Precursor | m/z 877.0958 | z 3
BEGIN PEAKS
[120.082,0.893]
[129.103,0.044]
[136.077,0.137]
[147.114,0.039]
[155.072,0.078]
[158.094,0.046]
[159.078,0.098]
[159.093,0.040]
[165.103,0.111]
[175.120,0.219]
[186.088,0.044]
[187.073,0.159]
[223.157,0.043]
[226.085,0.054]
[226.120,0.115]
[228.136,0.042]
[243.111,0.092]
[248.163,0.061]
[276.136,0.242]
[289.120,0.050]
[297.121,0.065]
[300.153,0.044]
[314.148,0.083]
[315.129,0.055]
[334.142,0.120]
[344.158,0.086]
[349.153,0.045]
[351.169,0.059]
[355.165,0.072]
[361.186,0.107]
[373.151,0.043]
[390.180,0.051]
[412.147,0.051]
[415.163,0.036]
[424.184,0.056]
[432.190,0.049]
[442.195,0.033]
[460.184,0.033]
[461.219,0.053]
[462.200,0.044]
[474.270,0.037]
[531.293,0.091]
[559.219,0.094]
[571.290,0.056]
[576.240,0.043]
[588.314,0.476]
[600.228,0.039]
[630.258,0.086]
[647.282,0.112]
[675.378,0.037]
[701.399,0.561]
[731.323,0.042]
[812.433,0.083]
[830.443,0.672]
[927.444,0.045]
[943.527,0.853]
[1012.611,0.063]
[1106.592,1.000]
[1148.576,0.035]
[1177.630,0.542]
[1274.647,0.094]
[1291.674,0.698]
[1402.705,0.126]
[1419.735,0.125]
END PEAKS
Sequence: TGDESGALPVPQESIMENVDQAITK
Conf.: fairly high
Calculated mass: 2628.2589 Da | Precursor error: +2.5 ppm | Bonds covered: 7 of 24 | Protein match: AP-4 complex subunit epsilon-1 (AP4E1, Q9UPM8) | Taxon: Homo sapiens | Observed mass: 2628.266 Da | Order taken from the database: T1-G2, D3-L8, P9-V10, P11-I15, M16-V19, D20-I23
Annotation: 147.11 = y1 +K; 248.16 = y2 +T; 675.38 = y6; 1148.58 = y10; 159.08 = b2 +TG; 731.32 = b8; 927.44 = b10 +PV; 129.10 = y1-H2O; 600.23 = b7-H2O

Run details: This one is from Homo sapiens. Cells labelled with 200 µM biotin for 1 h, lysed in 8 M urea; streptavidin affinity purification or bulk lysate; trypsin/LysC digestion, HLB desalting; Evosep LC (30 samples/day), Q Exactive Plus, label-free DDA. Sample conditions: strain: Jurkat clone E6-1; material: cells; medium: RPMI-1640 with 10% FBS. The digestion used trypsin. The peak lists were processed by MaxQuant, which moves fragments of known charge to their 1+ m/z.